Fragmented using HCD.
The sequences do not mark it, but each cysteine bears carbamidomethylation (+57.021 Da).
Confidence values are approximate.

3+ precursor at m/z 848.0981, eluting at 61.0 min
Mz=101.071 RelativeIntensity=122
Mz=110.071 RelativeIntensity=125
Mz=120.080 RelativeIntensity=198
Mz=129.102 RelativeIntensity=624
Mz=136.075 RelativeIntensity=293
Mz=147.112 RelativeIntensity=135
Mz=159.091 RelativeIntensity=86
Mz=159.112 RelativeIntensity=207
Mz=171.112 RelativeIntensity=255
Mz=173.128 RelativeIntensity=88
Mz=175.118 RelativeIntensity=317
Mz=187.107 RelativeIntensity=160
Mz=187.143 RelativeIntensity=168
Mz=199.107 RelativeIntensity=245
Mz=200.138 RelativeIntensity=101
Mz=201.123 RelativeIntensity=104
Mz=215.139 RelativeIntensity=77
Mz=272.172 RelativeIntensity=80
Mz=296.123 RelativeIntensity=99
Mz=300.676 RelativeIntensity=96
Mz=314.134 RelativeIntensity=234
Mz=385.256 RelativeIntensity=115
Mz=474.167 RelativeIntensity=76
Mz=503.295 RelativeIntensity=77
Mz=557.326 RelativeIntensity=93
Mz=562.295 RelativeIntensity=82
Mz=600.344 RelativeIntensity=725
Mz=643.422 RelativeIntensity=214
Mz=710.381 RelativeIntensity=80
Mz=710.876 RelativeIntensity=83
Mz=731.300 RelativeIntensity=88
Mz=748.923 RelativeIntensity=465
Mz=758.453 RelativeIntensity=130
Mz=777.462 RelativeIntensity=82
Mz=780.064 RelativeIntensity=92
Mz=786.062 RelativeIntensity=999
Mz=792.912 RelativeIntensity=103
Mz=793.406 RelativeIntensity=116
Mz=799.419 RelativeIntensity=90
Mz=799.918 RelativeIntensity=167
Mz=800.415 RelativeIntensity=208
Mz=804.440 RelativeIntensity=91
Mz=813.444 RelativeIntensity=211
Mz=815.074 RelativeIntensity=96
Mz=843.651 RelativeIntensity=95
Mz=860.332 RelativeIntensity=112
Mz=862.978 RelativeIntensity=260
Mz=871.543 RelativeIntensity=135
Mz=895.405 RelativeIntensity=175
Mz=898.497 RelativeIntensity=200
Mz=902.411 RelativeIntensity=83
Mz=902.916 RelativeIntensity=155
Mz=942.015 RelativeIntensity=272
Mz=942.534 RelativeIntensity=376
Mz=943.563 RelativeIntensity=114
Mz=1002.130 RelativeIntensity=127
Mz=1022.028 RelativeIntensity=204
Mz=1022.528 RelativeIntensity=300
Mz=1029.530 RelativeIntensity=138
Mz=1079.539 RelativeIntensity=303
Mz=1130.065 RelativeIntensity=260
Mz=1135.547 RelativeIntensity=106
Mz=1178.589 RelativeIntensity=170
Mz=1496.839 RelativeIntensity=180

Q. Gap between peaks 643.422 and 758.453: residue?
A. The match is aspartate (D): gap 115.031, residue mass 115.027.

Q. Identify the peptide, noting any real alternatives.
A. VSPTDCSAVEPEAEKALDLINKR 99%

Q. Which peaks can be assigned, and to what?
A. 159.112 -> a2, 175.118 -> y1, 187.107 -> b2, 296.123 -> internal PTD-18, 314.134 -> internal PTD, 474.167 -> internal PTDC, 643.422 -> y5, 748.923 -> y13^2, 758.453 -> y6, 786.062 -> y21^3, 804.440 -> y14-18^2, 813.444 -> y14^2, 815.074 -> y22^3, 862.978 -> y15^2, 898.497 -> y16^2, 942.015 -> y17^2, 1022.028 -> y18^2, 1022.528 -> y18^2 iso1, 1079.539 -> y19^2, 1130.065 -> y20^2, 1178.589 -> y21^2, 1496.839 -> y13